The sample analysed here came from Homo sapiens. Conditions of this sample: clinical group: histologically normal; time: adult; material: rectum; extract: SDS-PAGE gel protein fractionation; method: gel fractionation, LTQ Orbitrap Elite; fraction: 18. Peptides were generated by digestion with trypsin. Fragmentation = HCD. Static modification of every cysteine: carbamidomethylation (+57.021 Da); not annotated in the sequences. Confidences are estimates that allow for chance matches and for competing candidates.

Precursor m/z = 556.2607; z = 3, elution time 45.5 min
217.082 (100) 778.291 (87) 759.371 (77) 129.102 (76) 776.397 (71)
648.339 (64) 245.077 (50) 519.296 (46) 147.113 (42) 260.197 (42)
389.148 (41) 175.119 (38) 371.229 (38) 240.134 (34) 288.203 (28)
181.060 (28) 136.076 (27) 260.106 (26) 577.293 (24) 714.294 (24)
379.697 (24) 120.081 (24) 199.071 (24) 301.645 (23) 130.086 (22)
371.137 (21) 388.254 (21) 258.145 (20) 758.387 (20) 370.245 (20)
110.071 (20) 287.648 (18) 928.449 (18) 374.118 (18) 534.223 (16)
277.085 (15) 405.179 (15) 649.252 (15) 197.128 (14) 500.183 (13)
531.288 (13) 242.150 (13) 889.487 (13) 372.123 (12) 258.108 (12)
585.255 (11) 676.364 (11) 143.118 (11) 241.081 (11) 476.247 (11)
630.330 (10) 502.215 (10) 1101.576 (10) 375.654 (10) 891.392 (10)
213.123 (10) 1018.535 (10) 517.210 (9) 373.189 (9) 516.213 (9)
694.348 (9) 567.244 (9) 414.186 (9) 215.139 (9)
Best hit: DEEKM(ox)EIQEMQLK
ID confidence: 0.50
Alternative assignments: DEEKM(ox)ELQEMQLK, 0.50
Observed mass: 1665.760 Da
Assigned peaks for the leading candidate:
  129.102 y1-H2O
  130.086 y1-NH3
  147.113 y1
  217.082 a2
  240.134 EK-H2O internal
  242.150 IQ internal
  245.077 b2
  258.108 QE internal
  258.145 EK internal
  260.106 MQ internal
  260.197 y2
  277.085 M(ox)E internal
  370.245 y3-H2O
  371.137 QEM-H2O internal
  371.229 y3-NH3
  373.189 MQL internal
  374.118 b3
  379.697 y6-H2O^2+
  388.254 y3
  389.148 QEM internal
  405.179 EKM(ox) internal
  502.215 b4
  517.210 QEMQ internal
  519.296 y4
  534.223 EEKM(ox) internal
  585.255 b5-CH4SO
  630.330 y5-H2O
  648.339 y5
  649.252 b5
  714.294 b6-CH4SO
  758.387 y6-H2O
  759.371 y6-NH3
  776.397 y6
  778.291 b6
  889.487 y7